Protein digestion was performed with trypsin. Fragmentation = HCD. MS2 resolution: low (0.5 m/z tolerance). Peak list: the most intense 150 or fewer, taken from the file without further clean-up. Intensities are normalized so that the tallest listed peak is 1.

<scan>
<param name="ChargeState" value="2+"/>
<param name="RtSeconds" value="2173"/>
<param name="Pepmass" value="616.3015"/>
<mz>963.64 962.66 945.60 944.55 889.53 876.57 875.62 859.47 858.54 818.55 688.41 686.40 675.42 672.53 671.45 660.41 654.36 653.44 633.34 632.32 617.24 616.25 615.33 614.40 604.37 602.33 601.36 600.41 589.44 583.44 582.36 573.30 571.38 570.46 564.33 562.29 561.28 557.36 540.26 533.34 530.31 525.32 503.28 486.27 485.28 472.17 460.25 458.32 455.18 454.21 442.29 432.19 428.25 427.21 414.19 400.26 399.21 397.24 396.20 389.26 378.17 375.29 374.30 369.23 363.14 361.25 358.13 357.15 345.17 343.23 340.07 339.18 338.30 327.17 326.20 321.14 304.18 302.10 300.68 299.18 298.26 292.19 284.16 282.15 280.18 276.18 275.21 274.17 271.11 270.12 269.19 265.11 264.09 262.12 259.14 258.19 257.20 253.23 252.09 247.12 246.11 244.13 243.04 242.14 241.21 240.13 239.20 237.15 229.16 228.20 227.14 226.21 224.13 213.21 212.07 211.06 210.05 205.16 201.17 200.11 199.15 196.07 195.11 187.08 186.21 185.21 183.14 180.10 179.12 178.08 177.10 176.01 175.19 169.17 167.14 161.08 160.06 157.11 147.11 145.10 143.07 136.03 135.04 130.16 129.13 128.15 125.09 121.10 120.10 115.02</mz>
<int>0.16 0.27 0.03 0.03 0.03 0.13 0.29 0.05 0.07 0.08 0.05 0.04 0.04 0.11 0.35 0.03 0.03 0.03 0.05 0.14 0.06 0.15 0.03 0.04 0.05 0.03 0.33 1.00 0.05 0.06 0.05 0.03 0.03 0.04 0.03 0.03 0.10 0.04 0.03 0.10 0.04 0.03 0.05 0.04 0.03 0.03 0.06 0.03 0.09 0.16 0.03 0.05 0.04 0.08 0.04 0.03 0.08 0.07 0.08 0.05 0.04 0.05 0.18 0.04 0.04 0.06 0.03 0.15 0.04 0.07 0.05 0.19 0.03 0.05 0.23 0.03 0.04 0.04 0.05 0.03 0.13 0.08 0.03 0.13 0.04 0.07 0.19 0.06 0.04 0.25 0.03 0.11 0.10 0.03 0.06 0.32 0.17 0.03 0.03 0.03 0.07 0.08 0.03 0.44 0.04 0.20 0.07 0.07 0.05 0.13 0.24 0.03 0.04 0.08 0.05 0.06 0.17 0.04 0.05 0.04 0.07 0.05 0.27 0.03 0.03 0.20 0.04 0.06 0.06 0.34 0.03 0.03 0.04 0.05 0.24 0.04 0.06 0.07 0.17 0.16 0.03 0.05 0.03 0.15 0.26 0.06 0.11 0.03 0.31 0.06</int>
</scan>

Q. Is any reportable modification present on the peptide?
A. Yes, the peptide carries carbamidomethylation on the N-terminus.

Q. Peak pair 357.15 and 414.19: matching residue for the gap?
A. The separation is 57.04, consistent with glycine (G) at residue mass 57.02.

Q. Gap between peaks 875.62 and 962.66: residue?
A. Delta = 87.04; match: serine (S) (residue mass 87.03).

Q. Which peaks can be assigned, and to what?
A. F immonium 120.10 | y1-H2O 129.13 | a1 145.10 | y1 147.11 | a2 242.14 | y2-H2O 257.20 | y2-NH3 258.19 | b2 270.12 | y2 275.21 | b3-H2O 339.18 | b3 357.15 | b3 M+1 358.13 | y3 374.30 | y3 M+1 375.29 | b4-H2O 396.20 | b4 414.19 | y4-H2O 485.28 | y4-NH3 486.27 | y4 503.28 | a5 533.34 | b5 561.28 | b5 M+1 562.29 | y5-H2O 582.36 | y5 600.41 | y5 M+1 601.36 | b6 632.32 | b6 M+1 633.34 | y6-H2O 653.44 | y6-NH3 654.36 | y6 671.45 | y6 M+1 672.53 | y7 818.55 | y8 875.62 | y8 M+1 876.57 | y9-H2O 944.55 | y9 962.66 | y9 M+1 963.64

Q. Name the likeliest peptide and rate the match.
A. [+57.0215]-DPSGFAPEVQK - 85%

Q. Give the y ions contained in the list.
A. y1, y2, y3, y4, y5, y6, y7, y8 and y9.

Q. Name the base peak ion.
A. At m/z 600.41 the ion is y5, which denotes the last 5 residues (PEVQK), charge 1+.

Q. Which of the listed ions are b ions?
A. b2, b3, b4, b5 and b6.

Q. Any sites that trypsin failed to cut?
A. Zero.